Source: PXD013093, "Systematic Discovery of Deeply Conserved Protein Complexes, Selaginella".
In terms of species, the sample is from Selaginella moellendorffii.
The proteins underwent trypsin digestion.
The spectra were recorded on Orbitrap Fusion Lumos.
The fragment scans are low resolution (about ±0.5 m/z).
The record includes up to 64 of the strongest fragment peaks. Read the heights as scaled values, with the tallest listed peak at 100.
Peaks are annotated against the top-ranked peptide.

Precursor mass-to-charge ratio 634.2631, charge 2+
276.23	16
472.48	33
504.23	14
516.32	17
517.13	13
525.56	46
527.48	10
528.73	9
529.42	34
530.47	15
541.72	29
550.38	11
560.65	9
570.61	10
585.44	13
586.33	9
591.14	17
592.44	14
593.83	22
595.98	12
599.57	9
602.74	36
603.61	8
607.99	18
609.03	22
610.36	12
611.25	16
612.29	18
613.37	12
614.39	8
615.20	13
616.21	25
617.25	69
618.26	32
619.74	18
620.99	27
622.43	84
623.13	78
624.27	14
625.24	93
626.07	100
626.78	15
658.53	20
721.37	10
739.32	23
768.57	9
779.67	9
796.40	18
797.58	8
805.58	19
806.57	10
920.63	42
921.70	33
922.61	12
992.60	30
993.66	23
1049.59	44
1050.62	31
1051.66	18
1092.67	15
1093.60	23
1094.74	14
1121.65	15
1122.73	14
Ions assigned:
276.23  y_2+
472.48  y_4+
525.56  y_9++
529.42  y_5+
530.47  y_5+ 13C
591.14  y_10++
592.44  b_5-H2O+
610.36  b_5+
625.24  p-H2O++
658.53  y_6+
721.37  b_6-H2O+
739.32  b_6+
796.40  b_7+
797.58  b_7+ 13C
805.58  y_7+
806.57  y_7+ 13C
920.63  y_8+
992.60  b_9+
993.66  b_9+ 13C
1049.59  y_9+
1050.62  y_9+ 13C
1093.60  a_10+
1121.65  b_10+
Interpretation: SMEDM(+15.99)EGPVEK 99%
Calculated mass: 1266.5108 Da; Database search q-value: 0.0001; Neutral mass: 1266.512 Da; Order not shown by the fragments: P8-V9